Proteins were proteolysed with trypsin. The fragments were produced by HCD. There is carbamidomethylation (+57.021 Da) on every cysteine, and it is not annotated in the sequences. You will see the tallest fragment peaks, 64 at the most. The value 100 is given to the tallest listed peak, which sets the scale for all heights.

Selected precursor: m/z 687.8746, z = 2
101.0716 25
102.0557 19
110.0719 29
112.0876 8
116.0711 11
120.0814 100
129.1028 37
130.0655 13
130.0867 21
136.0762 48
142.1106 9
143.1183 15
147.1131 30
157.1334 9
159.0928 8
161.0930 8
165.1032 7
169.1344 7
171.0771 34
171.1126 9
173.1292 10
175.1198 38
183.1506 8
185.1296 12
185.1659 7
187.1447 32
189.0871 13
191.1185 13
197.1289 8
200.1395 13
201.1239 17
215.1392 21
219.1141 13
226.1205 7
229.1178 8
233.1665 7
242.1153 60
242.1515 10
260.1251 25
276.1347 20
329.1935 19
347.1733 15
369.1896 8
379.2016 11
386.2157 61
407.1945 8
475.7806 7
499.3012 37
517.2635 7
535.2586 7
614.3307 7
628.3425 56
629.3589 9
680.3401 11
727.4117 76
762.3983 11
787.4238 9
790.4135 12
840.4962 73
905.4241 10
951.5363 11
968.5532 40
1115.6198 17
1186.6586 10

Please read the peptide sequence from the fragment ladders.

The 2+ precursor at m/z 687.8746 corresponds to a neutral mass of 1373.735 Da.

y series read C-terminus first; origin at water plus a proton (19.018):
y1 175.1198: +156.1020 = R
y3 329.1935: +154.0737 = tentatively G + P, order unknown
y4 386.2157: +57.0222 = G
y5 499.3012: +113.0855 = L/I
y6 628.3425: +129.0413 = E
y7 727.4117: +99.0692 = V
y8 840.4962: +113.0845 = L/I
y9 968.5532: +128.0570 = Q
y10 1115.6198: +147.0666 = F
y11 1186.6586: +71.0388 = A
Last y ion to whole peptide (MH+): 188.08 = tentatively S + T, order unknown

b ladder (N-terminus first), start = proton (1.007):
b2 189.0871: +188.0798 = tentatively G + M, or S + T, order unknown
b3 260.1251: +71.0380 = A
b4 407.1945: +147.0694 = F
b5 535.2586: +128.0641 = Q

Combined: {188.0798}AFQLVELG{154.0737}R. These steps give only the mass of each gap. Each L may be isoleucine.

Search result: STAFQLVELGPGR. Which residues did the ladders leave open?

- ST: calculated 188.080, observed 188.0798
- PG: calculated 154.074, observed 154.0737
Whole peptide: calculated 1373.730 Da, measured 1373.735.

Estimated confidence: near certain
Fragment annotation: immonium Q at 101.0716, immonium E at 102.0557, immonium R-NH3 at 112.0876, immonium F at 120.0814, LG-CO internal at 143.1183, a2 at 161.0930, b2-H2O at 171.0771, LG internal at 171.1126, y1 at 175.1198, b2 at 189.0871, AF-CO internal at 191.1185, VE-CO internal at 201.1239, AF internal at 219.1141, VE internal at 229.1178, b3-H2O at 242.1153, QL internal at 242.1515, b3 at 260.1251, FQ internal at 276.1347, y3 at 329.1935, AFQ internal at 347.1733, y4-NH3 at 369.1896, a4 at 379.2016, y4 at 386.2157, b4 at 407.1945, y9-H2O^2 at 475.7806, y5 at 499.3012, b5 at 535.2586, y6 at 628.3425, y7 at 727.4117, y8 at 840.4962, y9-NH3 at 951.5363, y9 at 968.5532, y10 at 1115.6198, y11 at 1186.6586